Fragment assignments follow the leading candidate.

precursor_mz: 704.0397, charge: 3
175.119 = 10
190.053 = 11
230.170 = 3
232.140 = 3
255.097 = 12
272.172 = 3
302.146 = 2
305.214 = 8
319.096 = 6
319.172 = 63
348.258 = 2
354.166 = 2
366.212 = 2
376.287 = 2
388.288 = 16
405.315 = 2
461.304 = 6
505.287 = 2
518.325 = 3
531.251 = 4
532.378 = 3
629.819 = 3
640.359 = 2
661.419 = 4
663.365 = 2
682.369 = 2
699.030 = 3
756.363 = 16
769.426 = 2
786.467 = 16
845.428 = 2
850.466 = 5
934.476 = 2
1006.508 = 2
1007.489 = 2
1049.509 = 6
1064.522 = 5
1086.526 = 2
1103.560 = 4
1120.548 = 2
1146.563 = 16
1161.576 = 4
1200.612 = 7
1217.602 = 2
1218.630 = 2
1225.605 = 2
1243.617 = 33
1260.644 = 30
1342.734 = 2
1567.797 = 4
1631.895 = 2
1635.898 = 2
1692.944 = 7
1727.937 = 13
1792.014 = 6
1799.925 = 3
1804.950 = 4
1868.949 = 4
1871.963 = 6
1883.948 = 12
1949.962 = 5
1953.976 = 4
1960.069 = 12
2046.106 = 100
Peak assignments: 175.119 [y(1)+ +R]; 232.140 [y(2)+ +G]; 319.172 [y(3)+ +S]; 531.251 [y(5)+ +PD]; 756.363 [y(7)+ +PQ]; 1260.644 [y(12)+]; 1692.944 [y(13)+ +K[TMTpro]]; 1792.014 [y(14)+ +V]; 190.053 [b(1)+ +[Acetyl]-M[Oxidation]]; 319.096 [b(2)+ +E]; 850.466 [b(4)+ +VK[TMTpro]]; 302.146 [y(3)-NH3+]; 1049.509 [y(10)-NH3+]; 1146.563 [y(11)-NH3+]; 1243.617 [y(12)-NH3+]; 255.097 [b(2)-CH4SO+]; 354.166 [b(3)-CH4SO+]; 786.467 [b(4)-CH4SO+]; 1727.937 [b(13)-CH4SO+]; 505.287 [int. PPPGR]; 532.378 [int. VK[TMTpro]]; 661.419 [int. EVK[TMTpro]]; 305.214 [tag ion]
Top candidate: [Acetyl]-M[Oxidation]EVK[TMTpro]PPPGRPQPDSGR (confident)
Theoretical neutral mass: 2109.0962 Da
Precursor error: +0.5 ppm
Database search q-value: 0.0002
From protein: Heterogeneous nuclear ribonucleoprotein A3 (Hnrnpa3, Q8BG05)
Protein positions: 1-16
Taxon: Mus musculus
Observed mass: 2109.097 Da
Order taken from the database: P5-R9, P10-Q11, P12-D13

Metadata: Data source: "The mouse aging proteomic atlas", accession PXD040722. The sample is from Mus musculus. Sample conditions: strain: C57BL/6J; genotype: wild type; mixed in run: ages 6, 15, 24 and 30 months. For digestion, trypsin was used. Acquired on Orbitrap Fusion Lumos.